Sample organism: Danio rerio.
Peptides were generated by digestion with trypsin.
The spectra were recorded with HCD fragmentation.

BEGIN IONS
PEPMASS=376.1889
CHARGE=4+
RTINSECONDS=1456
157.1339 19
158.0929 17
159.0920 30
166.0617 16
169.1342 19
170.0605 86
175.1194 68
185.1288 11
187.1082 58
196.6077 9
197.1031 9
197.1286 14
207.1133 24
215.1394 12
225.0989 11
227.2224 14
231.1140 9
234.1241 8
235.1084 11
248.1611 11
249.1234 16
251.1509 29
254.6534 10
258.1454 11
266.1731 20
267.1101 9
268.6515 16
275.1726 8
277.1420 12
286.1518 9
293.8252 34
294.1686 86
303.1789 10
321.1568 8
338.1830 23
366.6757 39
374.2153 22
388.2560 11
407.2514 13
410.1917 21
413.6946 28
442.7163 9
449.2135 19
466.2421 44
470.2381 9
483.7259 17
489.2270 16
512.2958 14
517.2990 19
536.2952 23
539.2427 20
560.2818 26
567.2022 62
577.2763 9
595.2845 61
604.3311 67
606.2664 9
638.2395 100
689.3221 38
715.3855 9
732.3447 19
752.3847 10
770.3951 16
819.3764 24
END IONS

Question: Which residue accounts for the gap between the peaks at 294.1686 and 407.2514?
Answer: Observed difference: 113.0828. Matching residue: leucine or isoleucine (L/I). Residue mass: 113.0841.

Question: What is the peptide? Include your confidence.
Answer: {"RHLEFSHEQYR": 0.99}

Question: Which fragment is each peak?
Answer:
175.1194  y1
338.1830  y2
466.2421  y3
595.2845  y4
732.3447  y5
366.6757  y5^2
819.3764  y6
410.1917  y6^2
483.7259  y7^2
449.2135  y10^3
294.1686  b2
407.2514  b3
536.2952  b4
268.6515  b4^2
770.3951  b6
158.0929  y1-17
321.1568  y2-17
577.2763  y4-18
539.2427  y8-18^2
277.1420  b2-17
752.3847  b6-18
266.1731  a2

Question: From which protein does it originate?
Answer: N-acetylneuraminate-9-phosphate synthase (nansa, Q6P0K4), residues 86 to 96.

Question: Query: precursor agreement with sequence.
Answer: m/z (calc) = 376.1878; error = +2.8 ppm.

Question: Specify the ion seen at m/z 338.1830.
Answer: That's y2 at m/z 338.1830, in other words the last 2 residues (YR), charge 1+.